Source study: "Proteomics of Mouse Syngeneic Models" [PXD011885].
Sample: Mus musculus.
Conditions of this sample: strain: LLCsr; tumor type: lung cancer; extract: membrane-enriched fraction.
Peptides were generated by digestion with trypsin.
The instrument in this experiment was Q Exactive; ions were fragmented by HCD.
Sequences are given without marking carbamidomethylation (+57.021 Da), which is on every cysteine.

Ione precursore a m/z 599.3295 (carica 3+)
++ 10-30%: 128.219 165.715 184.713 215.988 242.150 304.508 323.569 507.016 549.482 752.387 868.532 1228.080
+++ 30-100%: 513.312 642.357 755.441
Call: LQEALQNMLLELQPR
ID confidence: 90%
PTMs: none
Elemental formula: C78H134N22O24S
Calculated monoisotopic mass: 1794.9662 Da
Protein's organism: Mus musculus
Ions assigned: {"513.31": "y4", "642.36": "y5", "755.44": "y6", "868.53": "y7", "242.15": "b2"}